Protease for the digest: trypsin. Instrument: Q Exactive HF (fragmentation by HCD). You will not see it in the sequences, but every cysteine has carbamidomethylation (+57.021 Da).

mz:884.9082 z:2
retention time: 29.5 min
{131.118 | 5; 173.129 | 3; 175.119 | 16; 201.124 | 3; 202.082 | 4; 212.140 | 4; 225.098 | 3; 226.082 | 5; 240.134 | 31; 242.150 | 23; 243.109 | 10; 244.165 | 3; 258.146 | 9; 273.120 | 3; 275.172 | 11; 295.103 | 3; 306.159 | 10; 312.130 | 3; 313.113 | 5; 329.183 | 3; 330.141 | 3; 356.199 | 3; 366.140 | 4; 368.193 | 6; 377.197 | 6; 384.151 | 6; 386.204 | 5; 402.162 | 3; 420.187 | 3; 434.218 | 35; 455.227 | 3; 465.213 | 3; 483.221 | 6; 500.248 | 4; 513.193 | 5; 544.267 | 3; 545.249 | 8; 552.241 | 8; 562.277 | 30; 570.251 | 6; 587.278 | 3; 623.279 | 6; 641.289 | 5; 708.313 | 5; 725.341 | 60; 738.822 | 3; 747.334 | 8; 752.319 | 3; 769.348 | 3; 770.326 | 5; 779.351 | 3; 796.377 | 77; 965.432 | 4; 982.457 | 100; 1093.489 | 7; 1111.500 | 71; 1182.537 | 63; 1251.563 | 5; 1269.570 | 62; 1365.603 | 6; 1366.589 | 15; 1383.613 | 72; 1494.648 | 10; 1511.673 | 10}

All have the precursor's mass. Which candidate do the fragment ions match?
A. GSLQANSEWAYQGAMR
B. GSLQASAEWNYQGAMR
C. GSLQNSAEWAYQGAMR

C, which is GSLQNSAEWAYQGAMR. b and y ions matched to peaks: 13 for A, 11 for B and 17 for C.

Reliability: 0.99
What each peak is:
175.119  y1
306.159  y2
377.197  y3
434.218  y4
562.277  y5
725.341  y6
796.377  y7
982.457  y8
1111.500  y9
1182.537  y10
1269.570  y11
1383.613  y12
1511.673  y13
258.146  b3
386.204  b4
500.248  b5
587.278  b6
545.249  y5-17
708.313  y6-17
779.351  y7-17
965.432  y8-17
1093.489  y9-18
1251.563  y11-18
1365.603  y12-18
1366.589  y12-17
1494.648  y13-17
747.334  y13-18^2
240.134  b3-18
368.193  b4-18
483.221  b5-17
570.251  b6-17
641.289  b7-17
769.348  b8-18
770.326  b8-17
173.129  internal-SL-28
201.124  internal-SL
202.082  internal-NS
242.150  internal-LQ
243.109  internal-QN
273.120  internal-NSA
312.130  internal-QNS-18
329.183  internal-SLQ
330.141  internal-QNS
402.162  internal-NSAE
420.187  internal-AYQG